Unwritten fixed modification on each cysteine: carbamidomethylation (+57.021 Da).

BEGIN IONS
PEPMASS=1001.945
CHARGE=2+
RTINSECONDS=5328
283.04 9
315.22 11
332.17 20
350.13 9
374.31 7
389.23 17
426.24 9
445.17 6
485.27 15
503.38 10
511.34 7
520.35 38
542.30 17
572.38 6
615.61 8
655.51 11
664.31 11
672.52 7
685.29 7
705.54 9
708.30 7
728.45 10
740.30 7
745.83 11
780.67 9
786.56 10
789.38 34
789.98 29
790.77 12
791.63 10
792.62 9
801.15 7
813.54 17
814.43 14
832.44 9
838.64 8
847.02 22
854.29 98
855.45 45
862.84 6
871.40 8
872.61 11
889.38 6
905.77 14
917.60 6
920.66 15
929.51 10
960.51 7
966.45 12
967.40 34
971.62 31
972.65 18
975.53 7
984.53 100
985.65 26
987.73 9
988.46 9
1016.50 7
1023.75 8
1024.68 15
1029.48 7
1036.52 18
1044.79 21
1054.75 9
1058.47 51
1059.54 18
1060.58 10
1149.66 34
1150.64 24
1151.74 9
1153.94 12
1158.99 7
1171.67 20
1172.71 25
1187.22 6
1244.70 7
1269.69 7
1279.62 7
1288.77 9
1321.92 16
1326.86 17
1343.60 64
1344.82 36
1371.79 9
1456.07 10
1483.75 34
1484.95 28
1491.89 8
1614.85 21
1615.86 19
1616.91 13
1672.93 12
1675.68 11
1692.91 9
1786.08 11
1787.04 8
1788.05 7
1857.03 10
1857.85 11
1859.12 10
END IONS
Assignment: no reliable match

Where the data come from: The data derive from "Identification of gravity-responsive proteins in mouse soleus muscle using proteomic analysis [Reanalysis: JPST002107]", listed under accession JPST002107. The material is from Mus musculus. Experimental condition: strain: C57BL/6J; material: soleus muscle; treatment: spaceflight. The protease here was trypsin. Spectra were acquired on LTQ Orbitrap Elite. Fragments were measured at unit resolution, so match them within 0.5 m/z.